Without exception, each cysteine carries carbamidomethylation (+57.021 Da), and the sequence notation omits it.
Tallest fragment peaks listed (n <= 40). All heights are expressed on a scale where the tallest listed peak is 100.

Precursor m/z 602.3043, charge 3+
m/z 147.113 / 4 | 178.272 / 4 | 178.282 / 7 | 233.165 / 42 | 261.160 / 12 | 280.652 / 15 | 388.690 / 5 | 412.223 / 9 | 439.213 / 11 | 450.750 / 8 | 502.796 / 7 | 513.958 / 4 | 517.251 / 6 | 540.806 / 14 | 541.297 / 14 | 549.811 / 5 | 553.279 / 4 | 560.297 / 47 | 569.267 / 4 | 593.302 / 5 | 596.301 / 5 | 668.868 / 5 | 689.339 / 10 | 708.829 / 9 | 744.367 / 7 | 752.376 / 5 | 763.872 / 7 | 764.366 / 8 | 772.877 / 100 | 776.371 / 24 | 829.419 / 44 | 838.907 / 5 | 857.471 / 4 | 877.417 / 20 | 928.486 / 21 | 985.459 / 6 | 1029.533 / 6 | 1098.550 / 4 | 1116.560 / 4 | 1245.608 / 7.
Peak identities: y1 (147.113), a2 (233.165), b2 (261.160), y4²⁺ (280.652), y6²⁺ (388.690), y7²⁺ (439.213), y14³⁺ (553.279), y4 (560.297), prec-H2O³⁺ (596.301), y5 (689.339), y12²⁺ (744.367), y13-H2O²⁺ (763.872), y13-NH3²⁺ (764.366), y13²⁺ (772.877), y6 (776.371), b7 (829.419), y7 (877.417), b8 (928.486), b9 (1029.533), b10-H2O (1098.550), b10 (1116.560), b11 (1245.608)
Proposed peptides:
  FLGPREEVTSEPRCK: 99%
Calculated monoisotopic mass: 1803.8938 Da | Precursor mass error: -1.5 ppm | Intensity explained: 78% | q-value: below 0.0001 | Species: Homo sapiens | Neutral mass: 1803.891 Da

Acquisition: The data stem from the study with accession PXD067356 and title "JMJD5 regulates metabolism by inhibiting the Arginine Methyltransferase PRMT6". Organisms in this study: Homo sapiens and Mus musculus. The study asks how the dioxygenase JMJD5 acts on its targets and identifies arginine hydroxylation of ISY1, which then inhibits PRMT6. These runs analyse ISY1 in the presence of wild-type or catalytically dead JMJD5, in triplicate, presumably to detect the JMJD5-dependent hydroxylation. Experimental condition: genotype: JMJD5 catalytically dead mutant. Proteins were cut into peptides with trypsin. Instrument used: Orbitrap Fusion Lumos. Fragmentation used: HCD.